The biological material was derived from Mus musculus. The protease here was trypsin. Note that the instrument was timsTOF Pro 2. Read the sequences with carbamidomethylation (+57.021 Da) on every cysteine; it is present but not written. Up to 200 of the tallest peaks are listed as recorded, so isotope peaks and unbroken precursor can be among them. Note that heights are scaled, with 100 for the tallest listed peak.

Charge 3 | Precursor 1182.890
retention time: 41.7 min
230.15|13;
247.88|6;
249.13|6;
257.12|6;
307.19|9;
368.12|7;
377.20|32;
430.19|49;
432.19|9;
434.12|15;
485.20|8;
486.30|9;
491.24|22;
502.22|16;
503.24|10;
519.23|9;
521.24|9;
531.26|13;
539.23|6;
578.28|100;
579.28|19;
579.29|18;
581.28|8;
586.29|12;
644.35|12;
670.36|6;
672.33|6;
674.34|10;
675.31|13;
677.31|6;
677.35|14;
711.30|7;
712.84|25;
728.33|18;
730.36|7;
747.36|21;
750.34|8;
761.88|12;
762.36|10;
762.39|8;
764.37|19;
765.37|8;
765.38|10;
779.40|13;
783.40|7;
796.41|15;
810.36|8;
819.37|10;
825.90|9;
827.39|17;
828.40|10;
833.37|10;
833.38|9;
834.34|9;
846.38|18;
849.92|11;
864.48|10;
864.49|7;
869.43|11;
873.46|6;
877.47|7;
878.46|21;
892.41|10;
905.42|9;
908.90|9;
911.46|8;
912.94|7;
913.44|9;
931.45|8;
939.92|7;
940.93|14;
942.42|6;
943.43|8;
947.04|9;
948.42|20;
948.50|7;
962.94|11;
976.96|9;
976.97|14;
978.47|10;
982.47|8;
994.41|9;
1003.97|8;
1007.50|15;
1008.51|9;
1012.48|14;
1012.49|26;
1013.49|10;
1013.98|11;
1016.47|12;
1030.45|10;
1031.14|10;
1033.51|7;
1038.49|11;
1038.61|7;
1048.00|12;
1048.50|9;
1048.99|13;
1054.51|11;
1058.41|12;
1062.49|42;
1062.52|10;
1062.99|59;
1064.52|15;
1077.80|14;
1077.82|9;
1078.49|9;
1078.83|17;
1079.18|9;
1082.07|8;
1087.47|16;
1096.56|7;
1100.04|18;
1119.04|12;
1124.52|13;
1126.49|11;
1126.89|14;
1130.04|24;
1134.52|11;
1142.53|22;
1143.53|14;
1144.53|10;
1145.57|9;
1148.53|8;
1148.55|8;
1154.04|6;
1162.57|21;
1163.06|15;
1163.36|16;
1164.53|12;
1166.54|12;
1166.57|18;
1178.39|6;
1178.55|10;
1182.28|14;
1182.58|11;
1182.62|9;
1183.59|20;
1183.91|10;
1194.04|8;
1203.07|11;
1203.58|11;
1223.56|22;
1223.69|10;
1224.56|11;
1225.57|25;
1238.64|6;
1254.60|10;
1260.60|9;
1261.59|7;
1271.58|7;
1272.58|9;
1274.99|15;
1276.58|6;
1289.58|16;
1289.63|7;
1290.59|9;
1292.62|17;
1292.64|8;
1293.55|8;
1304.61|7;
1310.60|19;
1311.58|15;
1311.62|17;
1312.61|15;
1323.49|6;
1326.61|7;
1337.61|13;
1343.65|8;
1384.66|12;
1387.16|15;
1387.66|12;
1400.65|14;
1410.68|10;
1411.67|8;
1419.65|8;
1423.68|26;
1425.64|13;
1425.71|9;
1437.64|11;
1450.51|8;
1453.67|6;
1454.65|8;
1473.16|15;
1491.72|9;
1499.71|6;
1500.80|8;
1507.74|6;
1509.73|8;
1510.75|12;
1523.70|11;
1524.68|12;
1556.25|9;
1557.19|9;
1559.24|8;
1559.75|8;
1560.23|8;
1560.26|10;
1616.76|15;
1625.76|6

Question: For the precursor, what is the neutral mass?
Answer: That works out to 3545.648 Da: (m/z − 1.00728) × 3.

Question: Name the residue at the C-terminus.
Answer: Lysine, written K.

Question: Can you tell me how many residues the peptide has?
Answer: It has 33 residues.

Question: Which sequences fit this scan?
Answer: SNLDPSNVDSLFYAAQSSQVLSGCEISVSNETK
Probability: 99%

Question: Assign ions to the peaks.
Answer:
| m/z | ion |
|---|---|
| 377.20 | y3 |
| 491.24 | y4 |
| 578.28 | y5 |
| 677.35 | y6 |
| 764.37 | y7 |
| 877.47 | y8 |
| 1166.54 | y10 |
| 1223.56 | y11 |
| 1310.60 | y12 |
| 1423.68 | y13 |
| 761.88 | y14 2+ |
| 825.90 | y15 2+ |
| 869.43 | y16 2+ |
| 912.94 | y17 2+ |
| 976.97 | y18 2+ |
| 1012.48 | y19 2+ |
| 1048.00 | y20 2+ |
| 1203.07 | y22 2+ |
| 1559.24 | y29 2+ |
| 1616.76 | y30 2+ |
| 430.19 | b4 |
| 728.33 | b7 |
| 827.39 | b8 |
| 942.42 | b9 |
| 1142.53 | b11 |
| 1289.58 | b12 |
| 1523.70 | b14 |
| 230.15 | y2-H2O |
| 747.36 | y7-NH3 |
| 1148.53 | y10-H2O |
| 1293.55 | y12-NH3 |
| 1003.97 | y19-NH3 2+ |
| 711.30 | b7-NH3 |
| 810.36 | b8-NH3 |
| 1124.52 | b11-H2O |
| 1271.58 | b12-H2O |
| 1272.58 | b12-NH3 |
| 579.28 | y5 iso1 |
| 762.39 | y14 2+ iso1 |
| 765.38 | y7 iso1 |
| 828.40 | b8 iso1 |
| 913.44 | y17 2+ iso1 |
| 1048.50 | y20 2+ iso1 |
| 1048.99 | y20 2+ iso2 |
| 1143.53 | b11 iso1 |
| 1144.53 | b11 iso2 |
| 1203.58 | y22 2+ iso1 |
| 1224.56 | y11 iso1 |
| 1311.62 | y12 iso1 |
| 1312.61 | y12 iso2 |
| 1559.75 | y29 2+ iso1 |
| 1560.26 | y29 2+ iso2 |

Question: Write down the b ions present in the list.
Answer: b4, b7, b8, b9, b11, b12 and b14.

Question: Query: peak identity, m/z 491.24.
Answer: m/z 491.24, ion y4, the last 4 residues (NETK), charge 1+.